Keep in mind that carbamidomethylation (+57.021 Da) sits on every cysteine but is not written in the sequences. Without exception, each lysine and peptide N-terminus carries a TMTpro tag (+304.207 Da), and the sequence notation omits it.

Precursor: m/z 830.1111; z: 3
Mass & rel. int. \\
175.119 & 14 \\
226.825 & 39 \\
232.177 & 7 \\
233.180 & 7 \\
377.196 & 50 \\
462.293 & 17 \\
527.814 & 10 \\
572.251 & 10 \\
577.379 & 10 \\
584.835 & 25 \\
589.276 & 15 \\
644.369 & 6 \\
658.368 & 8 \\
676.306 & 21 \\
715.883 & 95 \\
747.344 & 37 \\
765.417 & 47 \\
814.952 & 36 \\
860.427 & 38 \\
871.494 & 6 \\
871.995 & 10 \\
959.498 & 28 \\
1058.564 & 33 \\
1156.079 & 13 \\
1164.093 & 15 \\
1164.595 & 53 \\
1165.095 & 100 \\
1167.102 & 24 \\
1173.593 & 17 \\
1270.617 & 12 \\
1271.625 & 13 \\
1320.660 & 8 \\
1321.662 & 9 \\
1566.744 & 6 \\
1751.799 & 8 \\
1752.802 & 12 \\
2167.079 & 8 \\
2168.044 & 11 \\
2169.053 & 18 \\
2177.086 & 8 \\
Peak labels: 175.119 -> y1 | 377.196 -> y3 | 589.276 -> y5 | 676.306 -> y6 | 747.344 -> y7 | 860.427 -> y8 | 959.498 -> y9 | 1058.564 -> y10 | 1173.593 -> y11 | 1320.660 -> y12 | 1751.799 -> y16 | 462.293 -> b3^2+ | 527.814 -> b4^2+ | 584.835 -> b5^2+ | 658.368 -> b6^2+ | 715.883 -> b7^2+ | 765.417 -> b8^2+ | 814.952 -> b9^2+ | 871.494 -> b10^2+ | 572.251 -> y5-17 | 871.995 -> b10^2+ isotope | 1321.662 -> y12 isotope | 1752.802 -> y16 isotope
ID: KGEMNFDVVIASPDAMR
Confidence in the match: 0.99
PTMs: only the fixed ones
Calculated monoisotopic mass: 2487.3111 Da
Precursor mass error: +0.2 ppm
Explained intensity: 61%
Backbone bonds with an ion: 13 of 16
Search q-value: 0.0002

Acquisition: The protease here was trypsin. Acquisition instrument: Orbitrap Fusion Lumos.